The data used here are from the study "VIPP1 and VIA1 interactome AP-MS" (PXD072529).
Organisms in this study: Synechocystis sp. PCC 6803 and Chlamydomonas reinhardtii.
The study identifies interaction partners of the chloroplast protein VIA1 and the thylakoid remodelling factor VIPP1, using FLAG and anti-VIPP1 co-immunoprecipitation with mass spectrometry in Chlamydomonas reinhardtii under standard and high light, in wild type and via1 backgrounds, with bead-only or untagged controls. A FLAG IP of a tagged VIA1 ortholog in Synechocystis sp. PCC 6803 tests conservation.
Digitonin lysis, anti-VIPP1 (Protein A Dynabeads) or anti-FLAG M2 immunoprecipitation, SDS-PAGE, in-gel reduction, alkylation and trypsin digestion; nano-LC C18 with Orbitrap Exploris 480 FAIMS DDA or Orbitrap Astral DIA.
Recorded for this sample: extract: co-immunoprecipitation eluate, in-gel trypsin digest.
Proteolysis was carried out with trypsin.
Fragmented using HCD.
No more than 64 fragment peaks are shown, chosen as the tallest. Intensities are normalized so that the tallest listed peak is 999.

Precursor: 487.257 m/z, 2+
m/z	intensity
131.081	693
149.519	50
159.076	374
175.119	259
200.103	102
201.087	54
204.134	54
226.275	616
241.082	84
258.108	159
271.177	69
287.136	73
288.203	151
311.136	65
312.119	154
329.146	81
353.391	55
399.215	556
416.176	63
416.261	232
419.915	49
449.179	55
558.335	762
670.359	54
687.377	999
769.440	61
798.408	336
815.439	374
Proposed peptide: SAQEAAQLR 0.99
Explained intensity: 81%; Cleavages seen: 6 of 8; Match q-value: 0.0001; Protein match: Uncharacterized protein (CHLRE_18g749797v5, A0A2K3CNK3)
Labelled peaks: {"y1": 175.119, "y2": 288.203, "y3": 416.261, "y5": 558.335, "y6": 687.377, "y7": 815.439, "b2": 159.076, "b3": 287.136, "b4": 416.176, "y2-NH3": 271.177, "y7-NH3": 798.408, "y7-H2O++": 399.215, "a2": 131.081, "internal AQ": 200.103, "internal EA": 201.087, "internal QE": 258.108, "internal AQE-H2O": 311.136, "internal AQE": 329.146}